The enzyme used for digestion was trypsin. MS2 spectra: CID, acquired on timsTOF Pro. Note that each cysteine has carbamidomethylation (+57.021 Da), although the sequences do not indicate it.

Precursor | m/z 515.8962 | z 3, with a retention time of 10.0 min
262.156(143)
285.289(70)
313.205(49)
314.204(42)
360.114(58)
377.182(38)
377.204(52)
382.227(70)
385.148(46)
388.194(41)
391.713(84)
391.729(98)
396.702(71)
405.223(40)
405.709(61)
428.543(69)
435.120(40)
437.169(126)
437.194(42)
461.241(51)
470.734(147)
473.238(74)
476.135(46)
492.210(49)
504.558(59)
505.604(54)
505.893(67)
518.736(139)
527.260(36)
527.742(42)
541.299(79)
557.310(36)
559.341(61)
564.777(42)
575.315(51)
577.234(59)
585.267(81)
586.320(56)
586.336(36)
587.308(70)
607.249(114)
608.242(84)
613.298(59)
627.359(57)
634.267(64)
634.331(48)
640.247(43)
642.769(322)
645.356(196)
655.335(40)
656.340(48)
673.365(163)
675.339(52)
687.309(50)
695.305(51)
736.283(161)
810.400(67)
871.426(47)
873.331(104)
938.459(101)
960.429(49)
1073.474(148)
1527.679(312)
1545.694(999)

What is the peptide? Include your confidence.
RGVCLSHEDDDSR
Assignment confidence: 0.99
Other candidates: none found

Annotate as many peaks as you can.
y2 = 262.156, b3 = 313.205, y3 = 377.182, b7-H2O(2+) = 396.702, b7(2+) = 405.709, y7(2+) = 437.169, b4 = 473.238, y4 = 492.210, b9-H2O(2+) = 518.736, b9(2+) = 527.742, b10(2+) = 585.267, b5 = 586.320, y5 = 607.249, y10-H2O(2+) = 608.242, b11-NH3(2+) = 634.267, b11(2+) = 642.769, a6 = 645.356, b6-H2O = 655.335, b6 = 673.365, y12(2+) = 695.305, y6 = 736.283, b7 = 810.400, y7 = 873.331, y9 = 1073.474, precursor = 1545.694

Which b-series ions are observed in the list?
b3, b4, b5, b6, b7, b9, b10 and b11.